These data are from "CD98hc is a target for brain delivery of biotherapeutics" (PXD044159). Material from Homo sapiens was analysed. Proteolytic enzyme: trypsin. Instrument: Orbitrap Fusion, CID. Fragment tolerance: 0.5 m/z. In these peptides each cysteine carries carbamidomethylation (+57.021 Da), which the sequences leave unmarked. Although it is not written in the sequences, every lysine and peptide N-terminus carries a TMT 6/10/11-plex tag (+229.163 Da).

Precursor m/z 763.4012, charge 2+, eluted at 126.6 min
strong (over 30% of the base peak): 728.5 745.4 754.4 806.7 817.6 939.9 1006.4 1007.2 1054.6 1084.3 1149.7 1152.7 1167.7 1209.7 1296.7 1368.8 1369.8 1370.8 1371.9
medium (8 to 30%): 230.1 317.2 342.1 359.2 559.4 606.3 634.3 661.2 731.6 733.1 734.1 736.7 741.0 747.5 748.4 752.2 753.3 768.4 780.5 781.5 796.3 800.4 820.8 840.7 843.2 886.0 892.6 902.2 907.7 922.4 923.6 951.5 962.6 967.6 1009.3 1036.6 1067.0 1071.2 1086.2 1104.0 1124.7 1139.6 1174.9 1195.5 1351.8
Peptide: SGPYFWSLPSR
ID confidence: very strong
Modifications: only the fixed ones
Precursor error: -3.2 ppm
Cleavages seen: 8 of 10
Protein: Basement membrane-specific heparan sulfate proteoglycan core protein (HSPG2, P98160)
Protein positions: 986-996
Observed mass: 1524.788 Da
Order not fixed by the main ion series: P3-Y4, P9-S10
Peak labels: y3 359.2; y5 559.4; y6 745.4; y7 892.6; y9 1152.7; y10 1209.7; b1 317.2; b4 634.3; b5 781.5; b6 967.6; b7 1054.6; b8 1167.7; b10 1351.8; y3-NH3 342.1; y6-NH3 728.5; b7-H2O 1036.6; b8-H2O 1149.7; a4 606.3; a8 1139.6; prec-H2O++ 754.4